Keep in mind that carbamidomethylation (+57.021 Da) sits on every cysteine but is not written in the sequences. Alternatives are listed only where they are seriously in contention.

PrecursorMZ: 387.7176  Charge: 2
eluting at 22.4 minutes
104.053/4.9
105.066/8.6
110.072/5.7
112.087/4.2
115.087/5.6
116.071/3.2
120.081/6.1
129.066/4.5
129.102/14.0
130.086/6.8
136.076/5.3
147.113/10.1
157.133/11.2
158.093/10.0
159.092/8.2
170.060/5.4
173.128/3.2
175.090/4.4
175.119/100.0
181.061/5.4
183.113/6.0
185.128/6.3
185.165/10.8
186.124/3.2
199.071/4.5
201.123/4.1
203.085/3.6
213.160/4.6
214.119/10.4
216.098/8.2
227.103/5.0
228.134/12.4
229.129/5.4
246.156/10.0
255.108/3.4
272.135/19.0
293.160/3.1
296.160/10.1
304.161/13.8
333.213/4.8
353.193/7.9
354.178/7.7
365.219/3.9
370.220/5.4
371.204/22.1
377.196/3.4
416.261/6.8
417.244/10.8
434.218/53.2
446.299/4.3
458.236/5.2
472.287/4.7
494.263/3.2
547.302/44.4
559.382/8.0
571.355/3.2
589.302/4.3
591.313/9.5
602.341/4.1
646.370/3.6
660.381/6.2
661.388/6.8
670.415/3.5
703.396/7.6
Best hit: AGVIGMAR
Match confidence: very strong
Calculated mass: 773.4218 Da; Precursor mass error: -1.5 ppm; Intensity explained: 47%; Source protein: 3-oxoacyl-[acyl-carrier-protein] reductase MabA (mabA, P9WGT3); Measured neutral mass: 773.421 Da; Order not fixed by the main ion series: none
Ion assignments: 175.119 -> y1, 246.156 -> y2, 377.196 -> y3, 434.218 -> y4, 547.302 -> y5, 646.370 -> y6, 703.396 -> y7, 129.066 -> b2, 228.134 -> b3, 158.093 -> y1-17, 229.129 -> y2-17, 175.090 -> internal MA-28, 185.165 -> internal VI-28, 203.085 -> internal MA, 213.160 -> internal VI, 104.053 -> Imm-M, 112.087 -> Imm-R-17

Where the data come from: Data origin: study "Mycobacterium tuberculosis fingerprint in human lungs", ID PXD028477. Organisms in this study: Homo sapiens and Mycobacterium tuberculosis H37Rv. Conditions of this sample: material: exhaled breath condensate; extract: total protein, trypsin digest. Peptides were generated by digestion with trypsin. Acquisition instrument: Q Exactive HF-X.